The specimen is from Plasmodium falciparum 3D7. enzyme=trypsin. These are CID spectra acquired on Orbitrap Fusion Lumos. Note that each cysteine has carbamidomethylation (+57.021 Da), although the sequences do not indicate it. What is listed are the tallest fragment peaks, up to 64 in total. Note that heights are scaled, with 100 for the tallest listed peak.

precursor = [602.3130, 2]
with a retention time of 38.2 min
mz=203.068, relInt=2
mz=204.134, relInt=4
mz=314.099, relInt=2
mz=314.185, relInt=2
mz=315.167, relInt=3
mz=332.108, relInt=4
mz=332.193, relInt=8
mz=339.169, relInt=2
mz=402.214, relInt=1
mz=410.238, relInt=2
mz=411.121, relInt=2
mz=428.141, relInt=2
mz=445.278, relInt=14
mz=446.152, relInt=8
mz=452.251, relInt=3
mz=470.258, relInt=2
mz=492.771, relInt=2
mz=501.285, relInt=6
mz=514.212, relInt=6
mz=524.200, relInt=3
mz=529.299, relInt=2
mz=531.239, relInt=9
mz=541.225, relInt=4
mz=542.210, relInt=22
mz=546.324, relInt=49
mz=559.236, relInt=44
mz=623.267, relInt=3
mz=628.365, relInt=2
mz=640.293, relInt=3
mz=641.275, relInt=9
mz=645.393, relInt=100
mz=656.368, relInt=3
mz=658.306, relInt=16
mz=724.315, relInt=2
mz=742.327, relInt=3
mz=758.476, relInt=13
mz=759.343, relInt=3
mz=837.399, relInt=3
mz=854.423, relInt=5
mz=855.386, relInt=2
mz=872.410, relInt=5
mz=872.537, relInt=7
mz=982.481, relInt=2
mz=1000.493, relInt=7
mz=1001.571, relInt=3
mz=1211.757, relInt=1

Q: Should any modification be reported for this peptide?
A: No, none.

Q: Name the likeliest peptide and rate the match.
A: SDENIVTLQGK
Estimated confidence: 0.99
Could also be: -

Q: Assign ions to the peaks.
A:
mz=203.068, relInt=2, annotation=b_2
mz=204.134, relInt=4, annotation=y_2
mz=314.099, relInt=2, annotation=b_3-18
mz=314.185, relInt=2, annotation=y_3-18
mz=315.167, relInt=3, annotation=y_3-17
mz=332.108, relInt=4, annotation=b_3
mz=332.193, relInt=8, annotation=y_3
mz=339.169, relInt=2, annotation=n/a
mz=402.214, relInt=1, annotation=n/a
mz=410.238, relInt=2, annotation=n/a
mz=411.121, relInt=2, annotation=n/a
mz=428.141, relInt=2, annotation=b_4-18
mz=445.278, relInt=14, annotation=y_4
mz=446.152, relInt=8, annotation=b_4
mz=452.251, relInt=3, annotation=n/a
mz=470.258, relInt=2, annotation=n/a
mz=492.771, relInt=2, annotation=y_9-17(2+)
mz=501.285, relInt=6, annotation=y_9(2+)
mz=514.212, relInt=6, annotation=n/a
mz=524.200, relInt=3, annotation=n/a
mz=529.299, relInt=2, annotation=y_5-17
mz=531.239, relInt=9, annotation=a_5
mz=541.225, relInt=4, annotation=b_5-18
mz=542.210, relInt=22, annotation=b_5-17
mz=546.324, relInt=49, annotation=y_5
mz=559.236, relInt=44, annotation=b_5
mz=623.267, relInt=3, annotation=n/a
mz=628.365, relInt=2, annotation=y_6-17
mz=640.293, relInt=3, annotation=b_6-18
mz=641.275, relInt=9, annotation=b_6-17
mz=645.393, relInt=100, annotation=y_6
mz=656.368, relInt=3, annotation=n/a
mz=658.306, relInt=16, annotation=b_6
mz=724.315, relInt=2, annotation=n/a
mz=742.327, relInt=3, annotation=b_7-17
mz=758.476, relInt=13, annotation=y_7
mz=759.343, relInt=3, annotation=b_7
mz=837.399, relInt=3, annotation=n/a
mz=854.423, relInt=5, annotation=b_8-18
mz=855.386, relInt=2, annotation=n/a
mz=872.410, relInt=5, annotation=n/a
mz=872.537, relInt=7, annotation=n/a
mz=982.481, relInt=2, annotation=b_9-18
mz=1000.493, relInt=7, annotation=b_9
mz=1001.571, relInt=3, annotation=y_9
mz=1211.757, relInt=1, annotation=n/a